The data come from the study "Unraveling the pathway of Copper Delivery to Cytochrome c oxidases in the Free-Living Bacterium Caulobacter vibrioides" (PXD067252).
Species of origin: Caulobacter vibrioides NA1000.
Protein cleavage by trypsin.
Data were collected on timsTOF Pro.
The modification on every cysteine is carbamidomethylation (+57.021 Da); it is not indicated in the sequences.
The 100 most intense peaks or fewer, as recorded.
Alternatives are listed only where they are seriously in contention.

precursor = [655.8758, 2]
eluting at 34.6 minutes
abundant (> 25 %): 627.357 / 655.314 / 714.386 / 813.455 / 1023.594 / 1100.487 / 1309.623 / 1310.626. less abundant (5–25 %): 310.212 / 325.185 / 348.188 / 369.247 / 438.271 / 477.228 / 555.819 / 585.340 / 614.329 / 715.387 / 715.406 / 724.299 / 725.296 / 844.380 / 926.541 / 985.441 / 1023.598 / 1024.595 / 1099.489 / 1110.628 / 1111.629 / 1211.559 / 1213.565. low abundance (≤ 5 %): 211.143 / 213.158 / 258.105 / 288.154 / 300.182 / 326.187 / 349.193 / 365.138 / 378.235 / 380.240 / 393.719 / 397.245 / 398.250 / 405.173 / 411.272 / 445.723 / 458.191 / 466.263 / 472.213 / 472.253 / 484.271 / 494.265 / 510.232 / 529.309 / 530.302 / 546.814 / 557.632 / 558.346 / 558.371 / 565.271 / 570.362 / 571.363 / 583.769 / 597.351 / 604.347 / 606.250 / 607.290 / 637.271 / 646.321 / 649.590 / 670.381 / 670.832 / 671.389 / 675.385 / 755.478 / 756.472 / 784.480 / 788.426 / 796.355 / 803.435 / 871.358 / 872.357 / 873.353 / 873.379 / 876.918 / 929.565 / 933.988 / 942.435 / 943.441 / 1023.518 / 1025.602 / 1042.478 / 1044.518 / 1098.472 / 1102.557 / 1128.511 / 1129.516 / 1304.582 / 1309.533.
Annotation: 530.30 = y5, 627.36 = y6, 714.39 = y7, 813.46 = y8, 926.54 = y9, 1023.59 = y10, 1110.63 = y11, 555.82 = y11²⁺, 288.15 = b3, 597.35 = b6, 546.81 = y11-H2O²⁺, 310.21 = int PIV, 397.25 = int VSPI, 398.25 = int VSPI iso1, 715.39 = y7 iso1, 1024.60 = y10 iso1, 1025.60 = y10 iso2
Best match: TVSPIVSPANLGR
Reliability: high
PTMs: none | Theoretical neutral mass: 1309.7354 Da | Explained intensity: 28% | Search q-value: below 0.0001 | Source protein: Cytochrome p450 (CCNA_00061, A0A0H3C2M5) | Measured neutral mass: 1309.737 Da